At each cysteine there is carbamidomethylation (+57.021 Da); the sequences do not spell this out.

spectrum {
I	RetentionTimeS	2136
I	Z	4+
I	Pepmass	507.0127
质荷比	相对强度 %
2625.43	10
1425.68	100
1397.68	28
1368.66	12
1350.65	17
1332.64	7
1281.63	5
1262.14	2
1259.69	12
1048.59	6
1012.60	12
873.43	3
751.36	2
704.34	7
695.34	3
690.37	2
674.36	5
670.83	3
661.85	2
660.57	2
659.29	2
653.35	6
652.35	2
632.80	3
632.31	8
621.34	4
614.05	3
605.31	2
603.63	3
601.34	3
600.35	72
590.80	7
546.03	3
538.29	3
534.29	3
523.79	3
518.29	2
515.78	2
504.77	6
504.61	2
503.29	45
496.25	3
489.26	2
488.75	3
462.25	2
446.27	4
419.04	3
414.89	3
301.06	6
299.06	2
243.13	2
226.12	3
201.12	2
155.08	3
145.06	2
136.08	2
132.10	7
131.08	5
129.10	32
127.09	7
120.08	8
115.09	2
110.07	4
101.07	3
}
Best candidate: SGPRAFSSRSFTSGPGARIS
Confidence: 0.90
Mods: none
Formula: C86H137N29O28
Matched intensity: 62%
Bonds covered: 8 of 19
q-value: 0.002
Protein: Keratin, type II cytoskeletal 8 (Krt8, P11679)
Protein positions: 15-34
Organism: Mus musculus
Order not fixed by the main ion series: S1-G2, P3-S7, S8-F11, A17-S20
Peaks accounted for:
mz,ion
446.27,y4
503.29,y5
600.35,y6
661.85,y13++
145.06,b2
590.80,b11++
1281.63,b12
1368.66,b13
1425.68,b14
201.12,y2-H2O
632.31,b12-H2O++
632.80,b12-NH3++
1350.65,b13-H2O
704.34,b14-H2O++
1397.68,a14
127.09,int(GP-CO)
155.08,int(GP)
226.12,int(PGA)
120.08,imm F

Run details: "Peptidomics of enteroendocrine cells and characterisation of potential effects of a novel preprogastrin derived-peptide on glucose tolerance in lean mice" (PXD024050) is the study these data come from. In terms of species, the sample is from Mus musculus. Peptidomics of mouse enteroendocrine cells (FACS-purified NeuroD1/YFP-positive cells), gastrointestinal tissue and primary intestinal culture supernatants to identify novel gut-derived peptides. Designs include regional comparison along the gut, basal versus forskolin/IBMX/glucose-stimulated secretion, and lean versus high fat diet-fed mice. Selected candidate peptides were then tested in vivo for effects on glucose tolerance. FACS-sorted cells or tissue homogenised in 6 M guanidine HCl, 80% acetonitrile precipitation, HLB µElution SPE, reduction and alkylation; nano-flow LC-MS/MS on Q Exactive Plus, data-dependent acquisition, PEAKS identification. Take into account that no protease digestion was applied to these peptides.